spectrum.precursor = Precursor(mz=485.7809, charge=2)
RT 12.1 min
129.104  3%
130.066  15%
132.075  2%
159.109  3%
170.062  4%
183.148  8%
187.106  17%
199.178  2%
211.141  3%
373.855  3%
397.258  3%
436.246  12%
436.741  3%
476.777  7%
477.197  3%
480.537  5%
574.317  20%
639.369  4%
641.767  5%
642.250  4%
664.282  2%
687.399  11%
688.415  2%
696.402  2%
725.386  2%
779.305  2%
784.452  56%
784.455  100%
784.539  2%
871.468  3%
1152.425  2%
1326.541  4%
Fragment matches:
574.317	y6
687.399	y7 +L
784.455	y8 +P
871.468	y9 +S
436.246	y9^2+
187.106	b2 +VS
696.402	b7
159.109	a2
476.777	parent-H2O^2+
183.148	internal-PL-CO
211.141	internal-PL
ID: VSPLVEAGAK (very high)
Elemental formula: C43H75N11O14 | Precursor mass error: -2.3 ppm | Intensity explained: 60% | Cleavages seen: 5 of 9 | Precursor neutral mass: 969.547 Da | Stretches of unproven order: V5-A7, G8-K10

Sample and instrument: The sample: organism: Schwanniomyces etchellsii; strain: CECT 11406; material: yeast cells. Protease for the digest: trypsin. The measurements were made on TripleTOF 6600+.